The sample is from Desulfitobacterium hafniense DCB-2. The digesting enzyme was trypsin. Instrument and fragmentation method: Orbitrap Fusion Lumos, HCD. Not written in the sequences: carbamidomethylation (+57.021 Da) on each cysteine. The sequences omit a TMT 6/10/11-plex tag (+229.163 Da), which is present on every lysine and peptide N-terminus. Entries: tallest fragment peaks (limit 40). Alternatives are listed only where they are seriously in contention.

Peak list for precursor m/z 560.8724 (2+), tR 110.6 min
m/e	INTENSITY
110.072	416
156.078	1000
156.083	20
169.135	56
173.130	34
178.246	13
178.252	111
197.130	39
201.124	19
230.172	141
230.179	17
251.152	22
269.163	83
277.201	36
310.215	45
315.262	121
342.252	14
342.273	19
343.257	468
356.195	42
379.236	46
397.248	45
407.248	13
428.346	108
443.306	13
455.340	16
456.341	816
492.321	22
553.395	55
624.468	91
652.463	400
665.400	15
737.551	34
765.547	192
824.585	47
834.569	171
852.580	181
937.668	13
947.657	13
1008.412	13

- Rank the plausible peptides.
  LIPVLSIH (99%)

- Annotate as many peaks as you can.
  - imm H, 110.072
- y1, 156.078
- internal-PV-CO, 169.135
- internal-LS-CO, 173.130
- internal-PV, 197.130
- internal-LS, 201.124
- tag ion, 230.172
- y2-H2O, 251.152
- y2, 269.163
- internal-IPV, 310.215
- a1, 315.262
- b1, 343.257
- y3, 356.195
- internal-PVLS, 397.248
- a2, 428.346
- b2, 456.341
- b3, 553.395
- a4, 624.468
- b4, 652.463
- y6, 665.400
- a5, 737.551
- b5, 765.547
- a6, 824.585
- b6-H2O, 834.569
- b6, 852.580
- b7-H2O, 947.657

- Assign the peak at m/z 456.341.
  The peak at m/z 456.341 is assigned to b2, which represents the first 2 residues (LI), charge 1+.

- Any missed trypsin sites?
  No missed sites.